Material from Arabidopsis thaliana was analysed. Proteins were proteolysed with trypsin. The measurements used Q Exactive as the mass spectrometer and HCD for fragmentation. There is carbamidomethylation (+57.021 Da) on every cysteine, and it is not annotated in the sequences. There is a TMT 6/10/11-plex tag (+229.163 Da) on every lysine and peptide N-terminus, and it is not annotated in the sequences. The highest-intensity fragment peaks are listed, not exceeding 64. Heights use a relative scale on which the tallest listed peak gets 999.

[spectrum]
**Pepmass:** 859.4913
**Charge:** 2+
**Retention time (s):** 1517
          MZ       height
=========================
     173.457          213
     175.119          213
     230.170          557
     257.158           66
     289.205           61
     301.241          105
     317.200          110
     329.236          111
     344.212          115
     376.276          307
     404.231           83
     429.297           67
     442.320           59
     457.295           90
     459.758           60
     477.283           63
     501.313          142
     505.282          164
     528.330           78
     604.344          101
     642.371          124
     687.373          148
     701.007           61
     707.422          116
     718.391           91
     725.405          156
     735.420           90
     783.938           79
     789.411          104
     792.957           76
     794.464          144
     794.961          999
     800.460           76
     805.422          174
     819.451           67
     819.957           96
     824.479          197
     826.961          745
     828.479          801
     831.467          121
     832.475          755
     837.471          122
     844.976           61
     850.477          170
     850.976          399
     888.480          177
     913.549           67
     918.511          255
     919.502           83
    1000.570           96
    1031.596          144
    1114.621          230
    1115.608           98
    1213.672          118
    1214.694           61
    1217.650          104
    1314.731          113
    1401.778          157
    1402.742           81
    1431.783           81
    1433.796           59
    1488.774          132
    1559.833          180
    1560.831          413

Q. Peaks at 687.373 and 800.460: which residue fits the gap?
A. It works out to 113.087, which fits leucine or isoleucine (L/I) (residue mass 113.084).

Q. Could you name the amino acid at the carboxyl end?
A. That is arginine (R).

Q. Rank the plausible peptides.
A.
* SSTVNSLIGEQVVR [highly likely, 90%]

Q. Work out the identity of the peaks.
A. y1 +R 175.119; y4 +QVV 501.313; y6 +GE 687.373; y7 +I 800.460; y8 +L 913.549; y9 +S 1000.570; y10 +N 1114.621; y11 +V 1213.672; y12 +T 1314.731; y13 +S 1401.778; b1 +S 317.200; b2 +S 404.231; b3 +T 505.282; b4 +V 604.344; b5 +N 718.391; b6 +S 805.422; b7 +L 918.511; b8 +I 1031.596; b10 +GE 1217.650; y2-17 257.158; a1 289.205; a3 477.283; parent-18(2+) 850.477; parent-17(2+) 850.976; intact tag 230.170
Looks chimeric with: NIANM[Oxidation]VPPFDK, 2+, precursor 860.48. Ions: y1 376.276; b2 457.295; b3 528.330; b4 642.371; y4 735.420; b5 789.411; y5 832.475; b6 888.480